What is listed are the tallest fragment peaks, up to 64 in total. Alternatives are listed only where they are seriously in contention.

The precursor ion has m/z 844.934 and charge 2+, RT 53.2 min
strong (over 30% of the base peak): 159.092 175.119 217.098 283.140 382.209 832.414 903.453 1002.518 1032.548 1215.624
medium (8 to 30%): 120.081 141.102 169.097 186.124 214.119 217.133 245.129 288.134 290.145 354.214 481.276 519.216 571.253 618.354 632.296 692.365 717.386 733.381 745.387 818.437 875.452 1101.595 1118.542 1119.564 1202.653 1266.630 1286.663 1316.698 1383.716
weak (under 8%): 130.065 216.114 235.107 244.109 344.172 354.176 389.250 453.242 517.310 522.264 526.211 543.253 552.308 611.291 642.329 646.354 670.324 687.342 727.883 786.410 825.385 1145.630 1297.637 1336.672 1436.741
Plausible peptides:
#1 FSAPANVVASILNDDR [0.99]
PTMs: none; Calculated monoisotopic mass: 1687.8529 Da; Matched intensity: 68%; Cleavages seen: 13 of 15; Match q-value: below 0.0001; Measured neutral mass: 1687.853 Da; Order not fixed by the main ion series: F1-S2, N13-D14
Identified fragments: 1002.518 y9 | 903.453 y8 | 283.140 PAN internal | 175.119 y1 | 382.209 PANV internal | 832.414 y7 | 1215.624 y11 | 217.098 b2-H2O | 1101.595 y10 | 1383.716 y13 | 290.145 y2 | 120.081 immonium F | 169.097 AP internal | 632.296 y5 | 745.387 y6 | 1286.663 y12 | 288.134 b3-H2O | 519.216 y4 | 141.102 AP-CO internal | 481.276 PANVV internal | 692.365 y13++ | 214.119 NV internal | 186.124 NV-CO internal | 571.253 b6-NH3 | 727.883 y14++ | 354.176 APAN internal | 1436.741 y14-H2O | 235.107 b2 | 687.342 b7 | 670.324 b7-NH3 | 786.410 b8

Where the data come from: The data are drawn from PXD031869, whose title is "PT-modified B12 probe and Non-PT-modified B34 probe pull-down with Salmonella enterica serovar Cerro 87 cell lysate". Material from Salmonella enterica subsp. enterica serovar Cerro was analysed. Sample details: strain: Cerro 87; material: cell lysate pull-down; medium: LB; treatment: PT-modified DNA probe B12 pull-down. Proteolysis: trypsin. Instrument for these spectra: Q Exactive.